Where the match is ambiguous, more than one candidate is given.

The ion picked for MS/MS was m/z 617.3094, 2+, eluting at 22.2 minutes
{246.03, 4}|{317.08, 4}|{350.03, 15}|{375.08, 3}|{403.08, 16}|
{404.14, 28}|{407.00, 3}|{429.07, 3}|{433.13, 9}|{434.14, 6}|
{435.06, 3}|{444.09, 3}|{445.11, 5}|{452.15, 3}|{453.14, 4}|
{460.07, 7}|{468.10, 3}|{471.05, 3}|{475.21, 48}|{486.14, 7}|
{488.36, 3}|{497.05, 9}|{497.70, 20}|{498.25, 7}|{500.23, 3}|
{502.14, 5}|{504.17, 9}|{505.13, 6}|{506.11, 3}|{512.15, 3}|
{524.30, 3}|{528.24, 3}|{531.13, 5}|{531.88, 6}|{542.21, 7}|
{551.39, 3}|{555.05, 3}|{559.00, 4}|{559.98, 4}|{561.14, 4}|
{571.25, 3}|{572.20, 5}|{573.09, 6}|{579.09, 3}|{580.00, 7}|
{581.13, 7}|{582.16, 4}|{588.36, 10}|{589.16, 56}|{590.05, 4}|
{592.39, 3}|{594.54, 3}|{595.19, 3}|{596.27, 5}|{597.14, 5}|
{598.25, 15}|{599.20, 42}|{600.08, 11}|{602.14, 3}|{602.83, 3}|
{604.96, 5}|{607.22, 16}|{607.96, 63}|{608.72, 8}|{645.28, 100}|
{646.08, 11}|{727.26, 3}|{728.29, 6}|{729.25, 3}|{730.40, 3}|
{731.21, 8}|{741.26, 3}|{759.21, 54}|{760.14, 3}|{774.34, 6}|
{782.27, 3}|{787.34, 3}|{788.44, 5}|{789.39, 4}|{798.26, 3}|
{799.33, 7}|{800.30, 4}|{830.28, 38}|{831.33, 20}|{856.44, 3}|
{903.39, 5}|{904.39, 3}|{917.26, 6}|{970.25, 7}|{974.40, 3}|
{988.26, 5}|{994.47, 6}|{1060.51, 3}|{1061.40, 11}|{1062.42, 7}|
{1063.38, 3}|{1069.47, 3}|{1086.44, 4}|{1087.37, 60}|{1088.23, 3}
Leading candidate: [Gln->pyro-Glu]-QQYGEGIASAVK
Chance of being right: 99%
Other contenders: none
Mods: cyclisation to pyroglutamate on the N-terminus; Explained intensity: 58%; Bonds covered: 10 of 11; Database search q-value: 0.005; Observed mass: 1232.604 Da; Order taken from the database: Q1-Q2
Explained peaks: 246.03 [y2] | 317.08 [y3] | 375.08 [a3] | 403.08 [b3] | 404.14 [y4] | 460.07 [b4] | 475.21 [y5] | 497.70 [y10++] | 572.20 [b5-NH3] | 588.36 [y6] | 589.16 [b5] | 590.05 [b5 iso1] | 607.96 [prec-H2O++] | 645.28 [y7] | 741.26 [b7-H2O] | 759.21 [b7] | 760.14 [b7 iso1] | 774.34 [y8] | 830.28 [b8] | 831.33 [y9] | 917.26 [b9] | 988.26 [b10] | 994.47 [y10] | 1069.47 [b11-H2O] | 1087.37 [b11] | 1088.23 [b11 iso1]

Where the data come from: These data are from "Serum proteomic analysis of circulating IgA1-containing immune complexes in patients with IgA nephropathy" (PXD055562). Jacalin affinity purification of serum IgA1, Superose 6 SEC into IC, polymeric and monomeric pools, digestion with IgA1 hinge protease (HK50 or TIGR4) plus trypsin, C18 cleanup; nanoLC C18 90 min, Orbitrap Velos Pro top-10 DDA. Sample details: organism: Homo sapiens; material: blood serum; extract: polymeric IgA1 fraction. Digested with trypsin. Data were collected on LTQ Orbitrap Velos. Fragment masses are of low resolution, good to about 0.5 m/z.